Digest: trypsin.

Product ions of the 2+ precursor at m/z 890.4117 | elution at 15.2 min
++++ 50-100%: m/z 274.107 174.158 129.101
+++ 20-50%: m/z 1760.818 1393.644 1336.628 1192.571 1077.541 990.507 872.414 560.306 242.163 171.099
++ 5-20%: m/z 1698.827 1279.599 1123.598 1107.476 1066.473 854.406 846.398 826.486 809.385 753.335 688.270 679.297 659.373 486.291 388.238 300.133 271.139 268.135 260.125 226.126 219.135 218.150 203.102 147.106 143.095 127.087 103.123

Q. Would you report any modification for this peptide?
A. Yes. To report: deamidation on N8.

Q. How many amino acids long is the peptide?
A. 19 residues.

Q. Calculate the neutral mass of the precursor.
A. Computed: 1778.809 Da. Method: (m/z − 1.00728) × 2.

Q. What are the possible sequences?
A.
#1 TGDLGGSN(+0.98)STTEVGDAVAK, probability 0.99

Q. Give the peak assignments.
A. 218.150: y2; 560.306: y6; 659.373: y7; 990.507: y10; 1077.541: y11; 1192.571: y12; 1279.599: y13; 1336.628: y14; 1393.644: y15; 274.107: b3; 129.101: y1-18

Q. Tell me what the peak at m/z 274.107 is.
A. The ion b3 gives the peak at m/z 274.107; it corresponds to the first 3 residues (TGD), charge 1+.

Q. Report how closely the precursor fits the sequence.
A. That is an error of -4.6 ppm, since the calculated m/z is 890.4158.